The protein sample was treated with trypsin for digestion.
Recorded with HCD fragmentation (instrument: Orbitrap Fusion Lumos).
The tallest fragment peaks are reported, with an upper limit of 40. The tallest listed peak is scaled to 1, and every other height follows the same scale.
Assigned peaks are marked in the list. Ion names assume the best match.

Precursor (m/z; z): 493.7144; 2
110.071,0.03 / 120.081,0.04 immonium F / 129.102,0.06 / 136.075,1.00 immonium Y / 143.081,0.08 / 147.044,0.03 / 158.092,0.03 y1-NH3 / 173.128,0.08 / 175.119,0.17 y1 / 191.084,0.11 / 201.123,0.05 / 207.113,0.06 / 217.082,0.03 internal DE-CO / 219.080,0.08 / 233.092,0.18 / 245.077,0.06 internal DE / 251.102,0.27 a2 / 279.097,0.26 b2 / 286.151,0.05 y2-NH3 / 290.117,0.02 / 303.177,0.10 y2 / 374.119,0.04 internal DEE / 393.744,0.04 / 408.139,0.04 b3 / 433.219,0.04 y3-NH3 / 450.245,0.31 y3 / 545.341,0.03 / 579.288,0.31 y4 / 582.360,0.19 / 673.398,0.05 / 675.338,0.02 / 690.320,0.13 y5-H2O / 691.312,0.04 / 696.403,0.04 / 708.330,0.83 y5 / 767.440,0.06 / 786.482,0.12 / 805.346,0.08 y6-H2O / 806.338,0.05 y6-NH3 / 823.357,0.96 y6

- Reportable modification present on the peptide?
  No modification to report.

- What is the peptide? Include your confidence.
    YDEEFQR: 0.99

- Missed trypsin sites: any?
  No, none.

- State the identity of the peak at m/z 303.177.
  mz=303.177; ion=y2; description=the last 2 residues (QR), charge 1+

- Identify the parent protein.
  Exportin-2 (CSE1L, P55060), residues 282 to 288.

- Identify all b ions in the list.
  b2 and b3.